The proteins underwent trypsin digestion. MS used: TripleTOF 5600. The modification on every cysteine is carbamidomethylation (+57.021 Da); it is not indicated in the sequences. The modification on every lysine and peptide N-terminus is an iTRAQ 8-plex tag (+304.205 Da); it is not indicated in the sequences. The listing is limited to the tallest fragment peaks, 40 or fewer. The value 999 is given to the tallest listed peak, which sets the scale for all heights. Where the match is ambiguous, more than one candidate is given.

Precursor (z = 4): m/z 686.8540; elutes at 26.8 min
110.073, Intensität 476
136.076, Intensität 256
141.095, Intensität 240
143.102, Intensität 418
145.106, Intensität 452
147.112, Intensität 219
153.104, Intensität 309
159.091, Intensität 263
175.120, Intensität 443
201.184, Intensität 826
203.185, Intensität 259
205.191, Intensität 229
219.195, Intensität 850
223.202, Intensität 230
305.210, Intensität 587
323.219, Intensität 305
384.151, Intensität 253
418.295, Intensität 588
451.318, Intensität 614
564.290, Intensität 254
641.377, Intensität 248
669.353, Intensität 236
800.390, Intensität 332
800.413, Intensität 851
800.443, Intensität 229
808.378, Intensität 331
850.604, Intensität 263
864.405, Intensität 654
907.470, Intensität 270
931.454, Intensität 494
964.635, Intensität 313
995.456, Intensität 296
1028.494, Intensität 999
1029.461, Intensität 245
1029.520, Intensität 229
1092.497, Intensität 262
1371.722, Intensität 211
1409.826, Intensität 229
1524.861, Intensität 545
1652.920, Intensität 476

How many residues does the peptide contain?
Peptide length = 18 residues.

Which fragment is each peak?
immonium W	159.091
y1	175.120
b1	418.295
y4	564.290
b6++	641.377
y7-CH4SO	800.413
b2	850.604
y7	864.405
y8-CH4SO	931.454
b3	964.635
y8	995.456
y9	1092.497
b7	1409.826
b8	1524.861
b9	1652.920

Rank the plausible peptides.
LKNTSEQDQPMGGWEM(+15.99)IR
P(correct): 98%

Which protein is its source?
Lamin B1 (LMNB1, A0ABI7YMP2), residues 493 to 510.

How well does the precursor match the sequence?
The deviation from the calculated m/z of 686.8544 is -0.5 ppm.